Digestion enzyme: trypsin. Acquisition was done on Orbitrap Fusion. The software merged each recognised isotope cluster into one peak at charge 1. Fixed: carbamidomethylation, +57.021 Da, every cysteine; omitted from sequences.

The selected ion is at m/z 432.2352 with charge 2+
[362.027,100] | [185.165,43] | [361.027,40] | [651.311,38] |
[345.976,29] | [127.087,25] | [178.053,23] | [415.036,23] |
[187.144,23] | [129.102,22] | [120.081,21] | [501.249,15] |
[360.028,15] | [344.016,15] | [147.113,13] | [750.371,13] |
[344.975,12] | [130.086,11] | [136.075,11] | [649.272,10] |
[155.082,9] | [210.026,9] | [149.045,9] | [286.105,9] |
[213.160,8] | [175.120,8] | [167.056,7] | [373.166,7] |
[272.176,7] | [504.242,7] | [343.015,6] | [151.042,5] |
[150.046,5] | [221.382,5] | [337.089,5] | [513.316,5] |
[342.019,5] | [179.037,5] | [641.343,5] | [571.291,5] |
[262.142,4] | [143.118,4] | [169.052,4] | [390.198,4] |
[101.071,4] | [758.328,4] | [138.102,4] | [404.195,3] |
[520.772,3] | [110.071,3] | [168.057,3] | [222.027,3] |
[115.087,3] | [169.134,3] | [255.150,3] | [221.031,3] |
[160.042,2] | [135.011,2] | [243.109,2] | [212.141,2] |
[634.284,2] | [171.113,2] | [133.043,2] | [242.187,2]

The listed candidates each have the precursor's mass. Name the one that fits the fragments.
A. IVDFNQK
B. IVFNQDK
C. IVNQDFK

IVFNQDK, option B.

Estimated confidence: secure, 99%
Peak labels:
- 185.165: a2
- 651.311: y5
- 129.102: y1-H2O
- 120.081: Imm-F
- 147.113: y1
- 750.371: y6
- 130.086: y1-NH3
- 213.160: b2
- 504.242: y4
- 262.142: y2
- 390.198: y3
- 101.071: Imm-Q
- 634.284: y5-NH3